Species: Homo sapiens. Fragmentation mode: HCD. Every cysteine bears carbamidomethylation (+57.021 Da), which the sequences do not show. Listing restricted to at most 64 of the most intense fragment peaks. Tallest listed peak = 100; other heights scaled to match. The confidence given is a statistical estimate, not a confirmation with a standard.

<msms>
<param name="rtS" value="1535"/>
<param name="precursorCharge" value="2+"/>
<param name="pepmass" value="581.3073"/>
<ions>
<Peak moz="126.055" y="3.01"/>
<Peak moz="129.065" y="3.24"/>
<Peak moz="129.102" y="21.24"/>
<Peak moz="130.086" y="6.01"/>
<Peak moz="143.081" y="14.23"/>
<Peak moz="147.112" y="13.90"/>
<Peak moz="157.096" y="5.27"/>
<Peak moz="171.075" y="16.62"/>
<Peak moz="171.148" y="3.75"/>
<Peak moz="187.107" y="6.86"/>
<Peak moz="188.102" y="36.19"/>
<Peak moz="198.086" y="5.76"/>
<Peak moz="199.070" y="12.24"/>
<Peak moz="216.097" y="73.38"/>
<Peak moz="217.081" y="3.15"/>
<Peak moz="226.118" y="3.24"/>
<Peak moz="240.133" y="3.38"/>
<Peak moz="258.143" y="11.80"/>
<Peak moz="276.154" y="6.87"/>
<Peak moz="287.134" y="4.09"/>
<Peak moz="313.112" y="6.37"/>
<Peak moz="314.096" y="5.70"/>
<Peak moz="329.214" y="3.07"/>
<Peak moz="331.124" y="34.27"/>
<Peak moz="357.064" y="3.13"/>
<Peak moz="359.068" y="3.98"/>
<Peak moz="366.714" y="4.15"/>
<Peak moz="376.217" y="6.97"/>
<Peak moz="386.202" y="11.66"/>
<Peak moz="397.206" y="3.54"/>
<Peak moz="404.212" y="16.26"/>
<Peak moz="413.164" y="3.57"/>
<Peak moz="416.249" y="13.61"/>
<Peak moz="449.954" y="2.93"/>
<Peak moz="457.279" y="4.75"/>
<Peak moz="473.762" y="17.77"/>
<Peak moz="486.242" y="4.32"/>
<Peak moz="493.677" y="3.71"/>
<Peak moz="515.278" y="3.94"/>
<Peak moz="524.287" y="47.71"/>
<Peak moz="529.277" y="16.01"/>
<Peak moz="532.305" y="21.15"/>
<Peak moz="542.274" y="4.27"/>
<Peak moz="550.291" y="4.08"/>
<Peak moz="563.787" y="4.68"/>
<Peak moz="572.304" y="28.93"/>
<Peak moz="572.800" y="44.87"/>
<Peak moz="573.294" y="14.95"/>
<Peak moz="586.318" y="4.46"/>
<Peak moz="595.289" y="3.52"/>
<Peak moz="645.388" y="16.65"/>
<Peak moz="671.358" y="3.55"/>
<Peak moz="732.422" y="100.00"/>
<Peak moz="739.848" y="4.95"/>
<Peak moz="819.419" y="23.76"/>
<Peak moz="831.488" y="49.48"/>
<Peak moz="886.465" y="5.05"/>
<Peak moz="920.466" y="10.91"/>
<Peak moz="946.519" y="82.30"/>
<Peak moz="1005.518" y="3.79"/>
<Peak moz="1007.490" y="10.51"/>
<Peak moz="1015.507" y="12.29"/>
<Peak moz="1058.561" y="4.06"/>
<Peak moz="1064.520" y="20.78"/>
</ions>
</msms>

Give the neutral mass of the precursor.
1160.600 Da; that is (m/z − 1.00728) times 2.

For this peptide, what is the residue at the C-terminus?
Lysine, i.e. K.

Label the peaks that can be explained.
129.102 y(1)-H2O, 130.086 y(1)-NH3, 147.112 y(1), 187.107 int. VS, 188.102 a(2), 198.086 b(2)-H2O, 199.070 b(2)-NH3, 216.097 b(2), 217.081 int. TD, 258.143 y(2)-H2O, 276.154 y(2), 313.112 b(3)-H2O, 314.096 b(3)-NH3, 329.214 int. SLK, 331.124 b(3), 366.714 y(6)++, 386.202 y(3)-H2O, 404.212 y(3), 413.164 b(4)-NH3, 416.249 y(7)++, 457.279 int. SLKQ, 473.762 y(8)++, 515.278 y(4)-NH3, 524.287 y(9)++, 532.305 y(4), 572.304 parent-H2O++, 572.800 parent-NH3++, 645.388 y(5), 732.422 y(6), 831.488 y(7), 886.465 b(8), 946.519 y(8), 1015.507 b(9)

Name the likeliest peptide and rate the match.
  NTDVSLKQEK (confidence 99%)

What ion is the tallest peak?
The ion observed at m/z 732.422 is y(6). It represents the last 6 residues (SLKQEK), charge 1+.

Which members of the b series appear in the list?
b2, b3, b8 and b9.